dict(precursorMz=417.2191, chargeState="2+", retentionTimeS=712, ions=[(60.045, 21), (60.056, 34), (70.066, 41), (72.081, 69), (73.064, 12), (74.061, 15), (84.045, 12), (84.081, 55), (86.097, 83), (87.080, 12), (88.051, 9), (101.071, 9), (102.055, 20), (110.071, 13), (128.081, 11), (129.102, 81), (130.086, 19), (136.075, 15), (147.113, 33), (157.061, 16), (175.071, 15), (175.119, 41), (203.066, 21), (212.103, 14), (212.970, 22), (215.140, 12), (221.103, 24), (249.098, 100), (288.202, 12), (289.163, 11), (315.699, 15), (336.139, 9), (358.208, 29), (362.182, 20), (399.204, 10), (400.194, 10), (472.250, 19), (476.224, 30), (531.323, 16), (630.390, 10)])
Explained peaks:
| m/z | ion |
|---|---|
| 147.113 | y1 +K |
| 358.208 | y3 +PN |
| 472.250 | y4 +N |
| 249.098 | b2 +[Gln->pyro-Glu]-QH |
| 362.182 | b3 +I |
| 476.224 | b4 +N |
| 129.102 | y1-18 |
| 130.086 | y1-17 |
| 84.045 | a1 |
| 221.103 | a2 |
| 212.103 | internal-NP |
| 70.066 | imm(P) |
| 84.081 | imm(K-17) |
| 86.097 | imm(L/I) |
| 101.071 | imm(Q) |
| 110.071 | imm(H) |
Candidate peptides:
- [Gln->pyro-Glu]-QHINPNK	85%
Chemical formula: C36H56N12O11; Error: +5.4 ppm; Backbone bonds with an ion: 4 of 6; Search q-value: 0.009; Protein match: Cytochrome P450 20A1 (CYP20A1, Q5E980); Residues: 89-95; Species: Bos taurus

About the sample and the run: Material from Bos taurus was analysed. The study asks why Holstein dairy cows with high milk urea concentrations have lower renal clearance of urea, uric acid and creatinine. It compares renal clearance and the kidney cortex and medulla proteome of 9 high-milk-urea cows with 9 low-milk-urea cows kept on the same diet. Conditions of this sample: strain: German Holstein; material: kidney cortex and medulla; medium: total mixed ration, 15% crude protein. The digesting enzyme was trypsin. Instrument | Q Exactive HF.